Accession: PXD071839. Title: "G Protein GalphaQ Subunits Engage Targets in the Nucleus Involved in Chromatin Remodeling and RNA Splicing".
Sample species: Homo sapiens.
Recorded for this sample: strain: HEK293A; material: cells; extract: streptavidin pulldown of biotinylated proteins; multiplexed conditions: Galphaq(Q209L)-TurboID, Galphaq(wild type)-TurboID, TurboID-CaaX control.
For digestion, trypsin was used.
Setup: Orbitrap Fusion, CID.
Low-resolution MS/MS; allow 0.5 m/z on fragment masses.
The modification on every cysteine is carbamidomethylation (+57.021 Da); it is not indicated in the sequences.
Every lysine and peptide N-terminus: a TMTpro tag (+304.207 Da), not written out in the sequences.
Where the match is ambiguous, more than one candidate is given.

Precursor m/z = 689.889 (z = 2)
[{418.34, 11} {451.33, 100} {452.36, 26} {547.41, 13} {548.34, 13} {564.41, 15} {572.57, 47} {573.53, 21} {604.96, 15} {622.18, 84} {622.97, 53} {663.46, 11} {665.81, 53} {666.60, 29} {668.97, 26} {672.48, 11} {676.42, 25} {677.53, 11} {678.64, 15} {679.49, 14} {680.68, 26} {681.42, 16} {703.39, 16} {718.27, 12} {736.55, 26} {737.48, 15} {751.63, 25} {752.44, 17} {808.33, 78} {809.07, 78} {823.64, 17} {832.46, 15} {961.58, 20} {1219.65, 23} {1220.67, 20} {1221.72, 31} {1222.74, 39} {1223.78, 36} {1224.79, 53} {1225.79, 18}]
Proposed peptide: LEEMGLNLR
Conf.: 80%
Also possible: LEEMLRQR [10%]
The fragments do not clearly separate these candidates.
Peak assignments for the leading candidate:
[{418.34, 11}(b1) {451.33, 100}(?) {452.36, 26}(?) {547.41, 13}(b2) {548.34, 13}(?) {564.41, 15}(?) {572.57, 47}(y5) {573.53, 21}(y5 M+1) {604.96, 15}(?) {622.18, 84}(?) {622.97, 53}(?) {663.46, 11}(?) {665.81, 53}(?) {666.60, 29}(?) {668.97, 26}(?) {672.48, 11}(?) {676.42, 25}(b3) {677.53, 11}(b3 M+1) {678.64, 15}(?) {679.49, 14}(?) {680.68, 26}(?) {681.42, 16}(?) {703.39, 16}(y6) {718.27, 12}(?) {736.55, 26}(?) {737.48, 15}(?) {751.63, 25}(?) {752.44, 17}(?) {808.33, 78}(?) {809.07, 78}(?) {823.64, 17}(?) {832.46, 15}(y7) {961.58, 20}(y8) {1219.65, 23}(?) {1220.67, 20}(?) {1221.72, 31}(?) {1222.74, 39}(?) {1223.78, 36}(?) {1224.79, 53}(?) {1225.79, 18}(?)]